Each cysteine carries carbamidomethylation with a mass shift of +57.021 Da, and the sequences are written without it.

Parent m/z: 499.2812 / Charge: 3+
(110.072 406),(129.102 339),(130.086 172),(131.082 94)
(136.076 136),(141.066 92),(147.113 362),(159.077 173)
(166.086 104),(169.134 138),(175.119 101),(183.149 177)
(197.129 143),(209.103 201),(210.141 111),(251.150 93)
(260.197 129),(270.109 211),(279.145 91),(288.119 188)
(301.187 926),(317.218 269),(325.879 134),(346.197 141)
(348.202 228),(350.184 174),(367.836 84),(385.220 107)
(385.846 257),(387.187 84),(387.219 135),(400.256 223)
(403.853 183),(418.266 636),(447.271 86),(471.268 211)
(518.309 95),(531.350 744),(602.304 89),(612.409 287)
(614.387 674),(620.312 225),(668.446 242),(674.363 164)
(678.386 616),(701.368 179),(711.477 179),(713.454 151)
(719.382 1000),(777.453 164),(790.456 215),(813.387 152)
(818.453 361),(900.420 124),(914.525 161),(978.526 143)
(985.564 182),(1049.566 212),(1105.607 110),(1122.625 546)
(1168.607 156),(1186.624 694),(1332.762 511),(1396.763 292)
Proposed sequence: VPIHASNVM(ox)ITGLK, probability 99%
Mods: oxidation on M9
Calculated mass: 1494.8228 Da
Precursor mass error: -0.7 ppm
Share of listed intensity explained: 69%
Bonds covered: 12 of 13
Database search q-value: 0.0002
Source protein: Large ribosomal subunit protein uL24 (rpl24p, A0A060HGH2)
Location: 85-98
Species: Nitrososphaera viennensis
Fragment matches: y1 (147.113); y2 (260.197); y3 (317.218); y4 (418.266); y5 (531.350); y6 (678.386); y7 (777.453); y9 (978.526); y10 (1049.566); y11 (1186.624); y13 (1396.763); b2 (197.129); b4 (447.271); b5 (518.309); b7 (719.382); b8 (818.453); y1-H2O (129.102); y1-NH3 (130.086); y4-H2O (400.256); y6-CH4SO (614.387); y7-CH4SO (713.454); y9-CH4SO (914.525); y10-CH4SO (985.564); y11-CH4SO (1122.625); y11-H2O (1168.607); y13-CH4SO (1332.762); b7-H2O (701.368); a2 (169.134); a8 (790.456); int(AS-CO) (131.082); int(AS-H2O) (141.066); int(AS) (159.077); int(HA) (209.103); int(IH) (251.150); int(PIH) (348.202); int(PIHASN) (620.312); immonium H (110.072)

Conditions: The sample was taken from Nitrososphaera viennensis EN76. Experimental condition: strain: EN76; material: membrane fraction; medium: freshwater medium with ammonium chloride and pyruvate; setting: continuous bioreactor culture; extract: n-dodecyl-beta-D-maltoside solubilised membrane proteins, gel bands. Proteins were digested with trypsin. The measurements were made on Q Exactive HF. Charge deconvolution was applied to those fragments whose charge was readable.